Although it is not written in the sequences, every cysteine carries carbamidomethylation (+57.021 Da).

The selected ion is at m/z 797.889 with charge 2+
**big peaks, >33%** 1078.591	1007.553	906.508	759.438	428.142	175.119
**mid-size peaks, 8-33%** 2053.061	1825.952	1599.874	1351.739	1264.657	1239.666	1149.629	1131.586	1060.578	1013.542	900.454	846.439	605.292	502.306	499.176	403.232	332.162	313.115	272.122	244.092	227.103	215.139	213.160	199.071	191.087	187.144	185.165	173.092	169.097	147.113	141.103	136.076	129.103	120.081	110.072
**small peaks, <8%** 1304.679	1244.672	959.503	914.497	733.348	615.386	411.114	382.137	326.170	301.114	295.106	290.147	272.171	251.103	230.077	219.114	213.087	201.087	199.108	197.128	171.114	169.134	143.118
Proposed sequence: ESNDAATFGSLVIDR [firm, 99%]
Molecular formula: C67H107N19O26
Matched intensity: 56%
Taxon: Streptomyces rimosus
Precursor neutral mass: 1593.763 Da
Order not shown by the fragments: E1-N3, G9-S10, L11-V12
Peak annotations:
* 1007.553 = y9
* 1078.591 = y10
* 759.438 = y7
* 175.119 = y1
* 906.508 = y8
* 428.142 = b4-H2O
* 1149.629 = y11
* 499.176 = b5-H2O
* 120.081 = imm(F)
* 403.232 = y3
* 1264.657 = y12
* 313.115 = b3-H2O
* 185.165 = LV-CO internal
* 173.092 = AT internal
* 213.160 = LV internal
* 199.071 = b2-H2O
* 1060.578 = y10-H2O
* 230.077 = ND internal
* 301.114 = NDA internal
* 290.147 = y2
* 615.386 = y5

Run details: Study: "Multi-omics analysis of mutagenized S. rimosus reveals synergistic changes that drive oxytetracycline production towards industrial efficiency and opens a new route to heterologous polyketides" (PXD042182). This sample is of Streptomyces rimosus subsp. rimosus origin. The sample was digested using trypsin. Measured on Q Exactive HF. These are deconvoluted peaks, so an ion of higher charge, the precursor included, can appear at its 1+ m/z.